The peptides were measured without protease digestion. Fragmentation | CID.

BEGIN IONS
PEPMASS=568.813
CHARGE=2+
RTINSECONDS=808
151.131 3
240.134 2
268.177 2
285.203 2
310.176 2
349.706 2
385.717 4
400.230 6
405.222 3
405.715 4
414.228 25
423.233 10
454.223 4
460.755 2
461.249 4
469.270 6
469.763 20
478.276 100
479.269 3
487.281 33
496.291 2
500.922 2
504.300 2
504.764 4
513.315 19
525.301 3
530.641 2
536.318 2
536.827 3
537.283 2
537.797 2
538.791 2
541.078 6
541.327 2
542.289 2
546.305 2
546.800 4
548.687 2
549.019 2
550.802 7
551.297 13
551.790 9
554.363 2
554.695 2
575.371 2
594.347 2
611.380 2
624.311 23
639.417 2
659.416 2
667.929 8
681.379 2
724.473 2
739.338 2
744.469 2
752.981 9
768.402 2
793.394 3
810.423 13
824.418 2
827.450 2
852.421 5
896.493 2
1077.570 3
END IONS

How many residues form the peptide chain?
A total of 9 residues.

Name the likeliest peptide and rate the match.
RRLANSEKY
Conf.: 90%
Runners-up: none close

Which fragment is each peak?
y2 = 310.176 | b6 2+ = 349.706 | b7-H2O 2+ = 405.222 | b7-NH3 2+ = 405.715 | b7 2+ = 414.228 | b8-H2O 2+ = 469.270 | b8-NH3 2+ = 469.763 | b8 2+ = 478.276 | b5-NH3 = 594.347 | b5 = 611.380 | b6-NH3 = 681.379 | b7-NH3 = 810.423 | y7 = 824.418 | b7 = 827.450

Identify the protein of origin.
Lysine-specific demethylase 4B (KDM4B, O94953), residues 99 to 107.

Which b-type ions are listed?
b5, b6, b7 and b8.

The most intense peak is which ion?
The ion observed at m/z 478.276 is b8 2+. It represents the first 8 residues (RRLANSEK), charge 2+.